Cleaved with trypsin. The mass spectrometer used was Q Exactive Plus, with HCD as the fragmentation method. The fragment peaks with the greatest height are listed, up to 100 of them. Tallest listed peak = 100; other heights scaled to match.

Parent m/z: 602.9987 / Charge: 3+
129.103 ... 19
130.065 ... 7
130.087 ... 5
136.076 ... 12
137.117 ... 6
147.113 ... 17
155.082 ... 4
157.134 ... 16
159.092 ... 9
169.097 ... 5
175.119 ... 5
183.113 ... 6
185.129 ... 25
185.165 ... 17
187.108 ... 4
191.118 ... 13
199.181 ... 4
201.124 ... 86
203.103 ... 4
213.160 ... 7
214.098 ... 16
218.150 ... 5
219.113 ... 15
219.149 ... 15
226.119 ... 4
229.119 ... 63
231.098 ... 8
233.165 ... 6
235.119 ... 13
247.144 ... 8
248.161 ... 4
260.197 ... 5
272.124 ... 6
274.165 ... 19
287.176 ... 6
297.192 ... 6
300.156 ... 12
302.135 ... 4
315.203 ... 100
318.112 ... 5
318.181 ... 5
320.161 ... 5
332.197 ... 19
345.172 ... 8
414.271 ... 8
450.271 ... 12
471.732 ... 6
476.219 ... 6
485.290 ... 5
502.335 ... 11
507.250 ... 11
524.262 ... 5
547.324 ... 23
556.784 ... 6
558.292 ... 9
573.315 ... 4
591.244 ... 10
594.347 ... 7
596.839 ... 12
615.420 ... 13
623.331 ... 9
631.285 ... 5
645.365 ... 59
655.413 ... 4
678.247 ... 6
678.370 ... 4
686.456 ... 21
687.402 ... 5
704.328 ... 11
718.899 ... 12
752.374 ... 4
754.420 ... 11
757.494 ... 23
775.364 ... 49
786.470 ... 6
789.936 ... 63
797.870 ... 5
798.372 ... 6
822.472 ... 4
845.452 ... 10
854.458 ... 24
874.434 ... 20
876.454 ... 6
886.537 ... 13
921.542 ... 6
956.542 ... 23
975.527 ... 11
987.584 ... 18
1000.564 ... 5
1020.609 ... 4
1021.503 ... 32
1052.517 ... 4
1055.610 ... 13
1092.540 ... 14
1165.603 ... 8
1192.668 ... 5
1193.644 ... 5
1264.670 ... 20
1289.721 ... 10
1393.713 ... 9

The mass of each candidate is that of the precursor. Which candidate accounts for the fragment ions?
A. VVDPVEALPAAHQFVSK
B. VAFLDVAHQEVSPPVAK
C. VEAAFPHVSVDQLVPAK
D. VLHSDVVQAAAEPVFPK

Best fit: C

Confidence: 99%
Matched peaks:
147.11: y1
218.15: y2
315.20: y3
414.27: y4
655.41: y6
956.54: y9
1055.61: y10
1192.67: y11
596.84: y11^2
1289.72: y12
645.37: y12^2
718.90: y13^2
754.42: y14^2
789.94: y15^2
854.46: y16^2
229.12: b2
300.16: b3
752.37: b7
1393.71: b13
129.10: y1-H2O
130.09: y1-NH3
297.19: y3-H2O
845.45: y16-H2O^2
201.12: a2
169.10: internal-PA
185.17: internal-LV-CO
187.11: internal-VS
191.12: internal-AF-CO
213.16: internal-LV
219.11: internal-AF
235.12: internal-PH
272.12: internal-EAA
302.14: internal-SVD